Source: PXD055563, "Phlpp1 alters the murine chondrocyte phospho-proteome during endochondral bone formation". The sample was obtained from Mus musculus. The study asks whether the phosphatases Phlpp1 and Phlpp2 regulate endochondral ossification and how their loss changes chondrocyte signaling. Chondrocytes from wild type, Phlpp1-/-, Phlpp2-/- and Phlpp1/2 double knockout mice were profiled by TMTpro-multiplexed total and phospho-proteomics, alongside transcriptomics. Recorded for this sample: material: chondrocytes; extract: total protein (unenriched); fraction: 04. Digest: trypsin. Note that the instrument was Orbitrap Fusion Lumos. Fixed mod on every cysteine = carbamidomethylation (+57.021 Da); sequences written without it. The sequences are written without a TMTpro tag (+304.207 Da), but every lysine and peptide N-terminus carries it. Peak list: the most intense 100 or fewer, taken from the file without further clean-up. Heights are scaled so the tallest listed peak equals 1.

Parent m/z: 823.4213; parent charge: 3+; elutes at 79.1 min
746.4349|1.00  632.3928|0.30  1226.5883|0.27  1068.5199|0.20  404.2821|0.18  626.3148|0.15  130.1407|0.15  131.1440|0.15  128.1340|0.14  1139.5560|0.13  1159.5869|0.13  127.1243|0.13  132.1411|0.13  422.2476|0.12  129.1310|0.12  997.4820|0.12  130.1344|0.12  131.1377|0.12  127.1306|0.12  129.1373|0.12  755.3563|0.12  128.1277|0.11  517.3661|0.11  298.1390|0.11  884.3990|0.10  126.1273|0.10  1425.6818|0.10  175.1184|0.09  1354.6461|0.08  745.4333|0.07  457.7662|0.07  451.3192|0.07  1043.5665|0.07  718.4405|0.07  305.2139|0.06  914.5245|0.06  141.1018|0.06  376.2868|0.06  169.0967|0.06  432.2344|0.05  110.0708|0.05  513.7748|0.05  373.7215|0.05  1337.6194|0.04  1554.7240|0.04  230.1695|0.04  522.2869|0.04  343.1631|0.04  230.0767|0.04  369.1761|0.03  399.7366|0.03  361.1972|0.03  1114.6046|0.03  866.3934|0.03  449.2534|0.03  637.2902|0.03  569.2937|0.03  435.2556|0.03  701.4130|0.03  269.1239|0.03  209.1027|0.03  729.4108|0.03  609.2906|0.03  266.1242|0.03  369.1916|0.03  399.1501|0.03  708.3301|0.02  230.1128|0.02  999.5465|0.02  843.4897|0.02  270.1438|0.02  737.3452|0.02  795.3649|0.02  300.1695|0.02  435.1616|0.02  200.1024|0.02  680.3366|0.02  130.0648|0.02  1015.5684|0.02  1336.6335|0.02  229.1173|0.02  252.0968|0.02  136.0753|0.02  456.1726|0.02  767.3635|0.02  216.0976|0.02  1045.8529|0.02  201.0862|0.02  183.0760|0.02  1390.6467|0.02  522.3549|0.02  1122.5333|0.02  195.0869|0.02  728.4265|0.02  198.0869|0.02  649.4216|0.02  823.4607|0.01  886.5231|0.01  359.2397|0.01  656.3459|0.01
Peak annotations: 175.1184 -> y1 +R; 361.1972 -> y2 +W; 432.2344 -> y3 +A; 569.2937 -> y4 +H; 626.3148 -> y5 +G; 755.3563 -> y6 +E; 884.3990 -> y7 +E; 997.4820 -> y8 +L; 1068.5199 -> y9 +A; 1139.5560 -> y10 +A; 1226.5883 -> y11 +S; 1354.6461 -> y12 +Q; 1425.6818 -> y13 +A; 1554.7240 -> y14 +E; 404.2821 -> b1 +V; 517.3661 -> b2 +I; 632.3928 -> b3 +D; 746.4349 -> b4 +N; 843.4897 -> b5 +P; 914.5245 -> b6 +A; 1043.5665 -> b7 +E; 1114.6046 -> b8 +A; 609.2906 -> y5-NH3; 737.3452 -> y6-H2O; 369.1761 -> y6-H2O^2; 866.3934 -> y7-H2O; 1122.5333 -> y10-NH3; 1336.6335 -> y12-H2O; 1337.6194 -> y12-NH3; 728.4265 -> b4-H2O; 729.4108 -> b4-NH3; 376.2868 -> a1; 718.4405 -> a4; 1015.5684 -> a7; 141.1018 -> internal PA-CO; 169.0967 -> internal PA; 183.0760 -> internal AE-H2O; 195.0869 -> internal GH; 198.0869 -> internal QS-H2O; 200.1024 -> internal AQ; 201.0862 -> internal AE; 209.1027 -> internal HA; 216.0976 -> internal QS; 229.1173 -> internal ID; 230.0767 -> internal DN; 230.1128 -> internal SAA; 266.1242 -> internal GHA; 298.1390 -> internal PAE; 343.1631 -> internal IDN; 110.0708 -> imm(H); 305.2139 -> intact tag; 126.1273 -> reporter; 127.1243 -> reporter; 127.1306 -> reporter; 128.1277 -> reporter; 128.1340 -> reporter; 129.1310 -> reporter; 129.1373 -> reporter; 130.1344 -> reporter; 130.1407 -> reporter; 131.1377 -> reporter; 131.1440 -> reporter; 132.1411 -> reporter
Potential peptides: {"VIDNPAEAQSAALEEGHAWR": "99%"}
Mods: only the fixed ones
Chemical formula: C101[13C]7H167N29[15N]2O35
Mass error: +0.2 ppm
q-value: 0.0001
Protein: Growth factor receptor-bound protein 10 (Grb10, Q60760)
Location: 471-490
Taxon: Mus musculus
Order not fixed by the main ion series: none